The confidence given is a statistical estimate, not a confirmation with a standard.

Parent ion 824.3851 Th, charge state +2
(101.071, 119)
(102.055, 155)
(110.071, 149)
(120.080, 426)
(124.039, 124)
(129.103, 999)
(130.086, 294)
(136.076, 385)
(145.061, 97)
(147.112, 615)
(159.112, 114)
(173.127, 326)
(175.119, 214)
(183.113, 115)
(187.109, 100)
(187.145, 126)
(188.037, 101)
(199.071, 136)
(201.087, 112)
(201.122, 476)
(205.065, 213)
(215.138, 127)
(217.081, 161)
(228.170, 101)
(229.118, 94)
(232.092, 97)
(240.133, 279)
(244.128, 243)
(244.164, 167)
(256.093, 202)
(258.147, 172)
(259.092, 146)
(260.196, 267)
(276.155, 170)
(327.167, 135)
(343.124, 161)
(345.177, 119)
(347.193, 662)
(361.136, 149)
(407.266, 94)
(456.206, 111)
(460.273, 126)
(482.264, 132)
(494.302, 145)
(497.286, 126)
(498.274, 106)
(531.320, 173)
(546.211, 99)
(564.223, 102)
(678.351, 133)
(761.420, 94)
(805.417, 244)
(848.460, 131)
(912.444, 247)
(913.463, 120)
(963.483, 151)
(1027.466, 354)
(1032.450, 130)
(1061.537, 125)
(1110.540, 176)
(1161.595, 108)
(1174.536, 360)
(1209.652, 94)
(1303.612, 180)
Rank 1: LSGSEFDSFM[Oxidation]AIAEK (prob. 99%)
Calculated mass: 1646.7498 Da; Error: +3.6 ppm; Intensity explained: 61%; Cleavages seen: 12 of 14; Order taken from the database: L1-S2, S8-F9
Fragment ions: Imm-E (102.06), Imm-F (120.08), y1-H2O (129.10), y1-NH3 (130.09), internal-SG (145.06), y1 (147.11), a2 (173.13), b2-H2O (183.11), internal-SE-H2O (199.07), internal-AE (201.09), b2 (201.12), internal-SE (217.08), internal-SGS (232.09), b3-H2O (240.13), b3 (258.15), y2 (276.16), b4-H2O (327.17), b4 (345.18), y3 (347.19), internal-SGSE (361.14), b5-H2O (456.21), y4 (460.27), y5 (531.32), y6 (678.35), y7-CH4SO (761.42), y8 (912.44), y9-CH4SO (963.48), y9 (1027.47), y10-CH4SO (1110.54), y10 (1174.54), y11 (1303.61)

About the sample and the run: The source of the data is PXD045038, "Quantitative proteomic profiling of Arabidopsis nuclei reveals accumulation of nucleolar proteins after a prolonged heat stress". Organism: Arabidopsis thaliana. Enzyme: trypsin. MS/MS acquired on Q Exactive Plus.